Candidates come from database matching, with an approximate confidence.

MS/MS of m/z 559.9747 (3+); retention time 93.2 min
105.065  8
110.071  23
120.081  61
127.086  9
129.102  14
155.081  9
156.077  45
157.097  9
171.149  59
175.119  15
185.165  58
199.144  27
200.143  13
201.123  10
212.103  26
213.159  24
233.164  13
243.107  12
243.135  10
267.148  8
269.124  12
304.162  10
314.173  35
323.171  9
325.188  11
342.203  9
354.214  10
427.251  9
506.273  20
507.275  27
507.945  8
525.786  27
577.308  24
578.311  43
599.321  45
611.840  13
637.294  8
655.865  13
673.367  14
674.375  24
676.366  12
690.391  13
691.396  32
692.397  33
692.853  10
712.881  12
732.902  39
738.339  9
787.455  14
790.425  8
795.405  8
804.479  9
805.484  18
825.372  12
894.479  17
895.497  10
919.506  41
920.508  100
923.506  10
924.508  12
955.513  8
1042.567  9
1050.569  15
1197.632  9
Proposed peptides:
1) VGPNLFGVVDRPIASH (99%)
Modifications: none
Molecular formula: C76H120N22O21
Theoretical neutral mass: 1676.8998 Da
Error: +1.4 ppm
Observed mass: 1676.902 Da
Identified fragments: Imm-H (110.071); Imm-F (120.081); a2 (129.102); y1 (156.077); b2 (157.097); y2 (243.107); internal GPN (269.124); internal VVD (314.173); internal PNL (325.188); y5-H2O (506.273); y14+++ (507.945); y10++ (525.786); y11++ (599.321); y12++ (655.865); b13-NH3++ (674.375); y13++ (712.881); y7 (795.405); y8 (894.479); y10 (1050.569); y11 (1197.632)

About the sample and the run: Proteins were proteolysed with trypsin. The instrument in this experiment was Orbitrap Exploris 480; ions were fragmented by HCD.